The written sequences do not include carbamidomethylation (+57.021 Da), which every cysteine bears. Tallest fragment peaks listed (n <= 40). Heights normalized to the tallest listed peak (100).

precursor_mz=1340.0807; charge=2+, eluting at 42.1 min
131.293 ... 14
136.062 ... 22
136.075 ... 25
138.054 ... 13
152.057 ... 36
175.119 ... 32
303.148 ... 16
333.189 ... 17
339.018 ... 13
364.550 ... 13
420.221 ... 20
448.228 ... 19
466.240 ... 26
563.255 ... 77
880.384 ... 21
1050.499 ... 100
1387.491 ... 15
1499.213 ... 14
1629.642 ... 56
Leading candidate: AGYRDGFGASGSCEVDAVCATQSGTR
Certainty: very likely, 90%
Other candidates: -
Molecular formula: C107H167N35O42S2
Calculated mass: 2678.1449 Da
Share of listed intensity explained: 67%
Cleavages seen: 7 of 25
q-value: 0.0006
Neutral mass: 2678.147 Da
Residues the ladder does not order: A1-R4, G6-D16, A17-V18, C19-Q22, G24-T25
Matched peaks:
m/z 175.119: y1
m/z 333.189: y3
m/z 420.221: y4
m/z 880.384: y8
m/z 1050.499: y10
m/z 448.228: b4
m/z 563.255: b5
m/z 1629.642: b16
m/z 136.075: imm(Y)

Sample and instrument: The protein sample was treated with trypsin for digestion. Tandem mass spectra were obtained on Q Exactive HF.